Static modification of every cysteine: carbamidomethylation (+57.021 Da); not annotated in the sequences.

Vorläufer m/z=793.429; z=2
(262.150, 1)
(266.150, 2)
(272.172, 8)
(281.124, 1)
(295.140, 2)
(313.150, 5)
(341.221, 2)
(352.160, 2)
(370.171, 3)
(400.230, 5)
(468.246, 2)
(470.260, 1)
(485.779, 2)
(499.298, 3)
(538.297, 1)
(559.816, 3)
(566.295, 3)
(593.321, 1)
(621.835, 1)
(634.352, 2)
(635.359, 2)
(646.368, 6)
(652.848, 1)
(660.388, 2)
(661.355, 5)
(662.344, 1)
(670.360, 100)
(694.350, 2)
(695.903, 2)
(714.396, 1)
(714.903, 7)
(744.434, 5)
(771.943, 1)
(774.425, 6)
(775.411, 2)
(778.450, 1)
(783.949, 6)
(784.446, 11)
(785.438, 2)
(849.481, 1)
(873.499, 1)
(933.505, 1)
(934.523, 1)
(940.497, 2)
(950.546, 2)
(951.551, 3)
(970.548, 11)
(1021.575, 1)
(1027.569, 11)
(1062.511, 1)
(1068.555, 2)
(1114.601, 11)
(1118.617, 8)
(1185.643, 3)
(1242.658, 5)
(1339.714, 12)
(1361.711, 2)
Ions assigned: y2 (272.17) | int PGAS (313.15) | int PGASG (370.17) | y3 (400.23) | y8^2 (485.78) | y4 (499.30) | y11^2 (593.32) | y12^2 (621.84) | y5 (646.37) | y13-18^2 (661.36) | y13^2 (670.36) | y6 (774.43) | y7 (873.50) | b10 (940.50) | y8 (970.55) | y9 (1027.57) | y10 (1114.60) | y11 (1185.64) | y12 (1242.66) | y13 (1339.71)
Shortlist:
- FVPGASGPVQFVQPR: 99%
Chemical formula: C74H112N20O19 | Calculated monoisotopic mass: 1584.8413 Da | Share of listed intensity explained: 69% | Bond coverage: 12 of 14 | Source protein: Non-ribosomal peptide synthase MxcG (MXAN_3643, Q1D693) | Residues: 74-88 | Species: Myxococcus xanthus | Stretches of unproven order: F1-V2, P14-R15

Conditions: The sample comes from Myxococcus xanthus DK 1622. Recorded for this sample: strain: DK1622 background; material: cells. Enzyme used for proteolysis: trypsin. The fragmentation method was HCD, and the measurements were made on Orbitrap Exploris 480.